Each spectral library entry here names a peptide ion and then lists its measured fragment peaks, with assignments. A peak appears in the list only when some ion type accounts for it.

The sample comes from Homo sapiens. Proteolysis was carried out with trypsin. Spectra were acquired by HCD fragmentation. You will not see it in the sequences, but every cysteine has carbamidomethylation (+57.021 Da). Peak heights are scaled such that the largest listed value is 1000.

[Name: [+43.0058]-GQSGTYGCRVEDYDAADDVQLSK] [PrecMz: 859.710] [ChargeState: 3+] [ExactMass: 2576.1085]
1) 187.071/88 <DA internal>
2) 201.098/244 <a2>
3) 215.103/97 <DV internal>
4) 216.134/196 <y2-18>
5) 228.134/127 <VQ internal>
6) 229.093/1000 <b2>
7) 234.146/970 <y2>
8) 242.149/97 <QL internal>
9) 251.102/219 <DY-28 internal>
10) 273.119/106 <QSG internal>
11) 279.097/190 <DY internal>
12) 298.115/208 <b3-18>
13) 302.099/106 <ADD internal>
14) 316.125/342 <b3>
15) 347.229/591 <y3>
16) 355.132/447 <b4-18>
17) 373.135/175 <DAAD internal>
18) 394.126/85 <DYD internal>
19) 456.185/324 <b5-18>
20) 457.277/103 <y4-18>
21) 458.262/417 <y4-17>
22) 474.196/101 <b5>
23) 475.289/483 <y4>
24) 574.353/536 <y5>
25) 689.385/434 <y6>
26) 804.412/535 <y7>
27) 875.443/562 <y8>
28) 946.488/476 <y9>
29) 970.948/117 <y17^2>
30) 1010.416/111 <b9>
31) 1052.457/119 <y18^2>
32) 1061.508/236 <y10>
33) 1131.503/97 <y20^2>
34) 1175.018/91 <y21^2>
35) 1339.583/107 <y12>
//
Probability correct: 99%

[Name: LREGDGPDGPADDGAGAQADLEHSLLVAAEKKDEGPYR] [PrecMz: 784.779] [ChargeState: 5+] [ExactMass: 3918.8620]
1) 253.166/110 <b2-17>
2) 270.108/96 <DGP internal>
3) 284.122/107 <PAD internal>
4) 420.695/98 <b8^2>
5) 449.206/153 <b9^2>
6) 492.255/127 <y4>
7) 496.760/109 <y8^2>
8) 497.731/136 <b10^2>
9) 524.245/124 <b11-18^2>
10) 533.248/138 <b11^2>
11) 571.283/280 <b5>
12) 590.764/117 <b12^2>
13) 621.300/154 <y5>
14) 628.305/357 <b6>
15) 648.275/121 <b13^2>
16) 667.783/111 <b14-18^2>
17) 712.308/142 <b15^2>
18) 736.323/122 <y6>
19) 747.721/121 <y20^3>
20) 781.373/129 <parent-17^5>
21) 790.406/130 <y21^3>
22) 814.085/193 <y22^3>
23) 833.092/1000 <y23^3>
24) 840.382/569 <b8>
25) 856.771/200 <y24^3>
26) 864.421/131 <y7>
27) 875.778/625 <y25^3>
28) 897.404/907 <b9>
29) 906.985/124 <y16^2>
30) 914.124/329 <y26^3>
31) 952.470/419 <y27^3>
32) 971.500/124 <y17^2>
33) 976.153/178 <y28^3>
34) 1008.504/173 <y29^3>
35) 1028.044/98 <y18^2>
36) 1028.539/149 <y18^2 M+1>
37) 1085.566/216 <y19^2>
38) 1121.080/250 <y20^2>
39) 1121.578/411 <y20^2 M+1>
40) 1185.108/189 <y21^2>
41) 1249.140/131 <y23^2>
//
Probability correct: 99%